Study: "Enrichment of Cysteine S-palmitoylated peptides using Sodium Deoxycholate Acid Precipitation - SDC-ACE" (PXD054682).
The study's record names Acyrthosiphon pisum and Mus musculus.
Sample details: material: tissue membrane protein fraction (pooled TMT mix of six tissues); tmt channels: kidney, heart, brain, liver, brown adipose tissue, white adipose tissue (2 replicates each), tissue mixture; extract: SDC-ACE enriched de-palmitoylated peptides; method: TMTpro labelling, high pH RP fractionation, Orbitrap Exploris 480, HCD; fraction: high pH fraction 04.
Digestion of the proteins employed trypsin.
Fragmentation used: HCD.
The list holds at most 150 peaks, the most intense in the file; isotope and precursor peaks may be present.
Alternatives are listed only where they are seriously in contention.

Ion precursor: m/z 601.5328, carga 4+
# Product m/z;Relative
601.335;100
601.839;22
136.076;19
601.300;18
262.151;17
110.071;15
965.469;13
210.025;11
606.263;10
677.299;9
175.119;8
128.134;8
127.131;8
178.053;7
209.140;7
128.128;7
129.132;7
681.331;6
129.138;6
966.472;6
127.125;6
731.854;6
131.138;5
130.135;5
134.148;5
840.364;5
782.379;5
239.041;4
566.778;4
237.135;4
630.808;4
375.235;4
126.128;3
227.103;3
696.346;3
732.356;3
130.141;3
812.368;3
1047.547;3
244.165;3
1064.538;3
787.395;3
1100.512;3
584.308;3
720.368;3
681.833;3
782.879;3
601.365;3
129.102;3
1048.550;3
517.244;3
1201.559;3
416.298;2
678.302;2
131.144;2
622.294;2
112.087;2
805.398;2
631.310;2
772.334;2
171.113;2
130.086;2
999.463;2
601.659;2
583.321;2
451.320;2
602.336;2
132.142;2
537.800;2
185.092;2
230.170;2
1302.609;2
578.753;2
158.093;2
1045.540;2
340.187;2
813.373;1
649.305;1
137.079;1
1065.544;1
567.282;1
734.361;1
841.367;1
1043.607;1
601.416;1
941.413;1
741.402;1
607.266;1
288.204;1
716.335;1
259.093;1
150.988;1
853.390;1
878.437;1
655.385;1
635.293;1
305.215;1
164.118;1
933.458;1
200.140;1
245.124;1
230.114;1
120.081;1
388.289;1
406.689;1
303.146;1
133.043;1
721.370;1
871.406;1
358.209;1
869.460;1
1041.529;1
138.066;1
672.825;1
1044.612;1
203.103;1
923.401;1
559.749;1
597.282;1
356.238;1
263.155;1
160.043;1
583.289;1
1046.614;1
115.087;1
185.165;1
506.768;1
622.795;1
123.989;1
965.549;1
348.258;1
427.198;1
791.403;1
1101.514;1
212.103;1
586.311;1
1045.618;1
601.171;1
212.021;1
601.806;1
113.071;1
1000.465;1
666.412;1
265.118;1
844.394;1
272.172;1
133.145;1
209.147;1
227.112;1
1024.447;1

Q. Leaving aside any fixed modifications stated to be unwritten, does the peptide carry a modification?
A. No.

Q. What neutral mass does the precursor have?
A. 2402.102 Da, i.e. (m/z − 1.00728) × 4.

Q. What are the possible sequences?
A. YRNGDAYTTTQVYHERADSR
ID confidence: almost certain, 99%

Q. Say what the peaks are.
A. y1 = 175.119, y2 = 262.151, y6 3+ = 245.124, y8 2+ = 517.244, y9 2+ = 566.778, y10 2+ = 630.808, y11 2+ = 681.331, y12 2+ = 731.854, y13 2+ = 782.379, b5 = 606.263, b6 = 677.299, b7 = 840.364, b8 = 941.413, y1-NH3 = 158.093, y5-H2O = 586.311, y6-NH3 = 716.335, y7-NH3 = 853.390, y7-NH3 2+ = 427.198, y10-NH3 2+ = 622.294, b2-NH3 = 303.146, b8-H2O = 923.401, b9-H2O = 1024.447, a6 = 649.305, a7 = 812.368, internal TT-H2O = 185.092, internal TT = 203.103, internal TQ-H2O = 212.103, internal TQ = 230.114, internal YT = 265.118, immonium H = 110.071, immonium R-NH3 = 112.087, immonium Y = 136.076, reporter ion = 126.128, reporter ion = 127.125, reporter ion = 127.131, reporter ion = 128.128, reporter ion = 128.134, reporter ion = 129.132, reporter ion = 129.138, reporter ion = 130.135, reporter ion = 130.141, reporter ion = 131.138, reporter ion = 131.144, reporter ion = 132.142, reporter ion = 133.145, reporter ion = 134.148, immonium Y 13C = 137.079, y2 13C = 263.155, y9 2+ 13C = 567.282, b5 13C = 607.266, y10-NH3 2+ 13C = 622.795, y10 2+ 13C = 631.310, b6 13C = 678.302, y11 2+ 13C = 681.833, y12 2+ 13C = 732.356, y13 2+ 13C = 782.879, a7 13C = 813.373, b7 13C = 841.367

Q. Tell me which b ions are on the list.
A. b5, b6, b7 and b8.

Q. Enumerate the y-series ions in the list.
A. y1, y2, y6, y8, y9, y10, y11, y12 and y13.

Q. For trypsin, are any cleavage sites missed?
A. 2 found, after R2 and R16.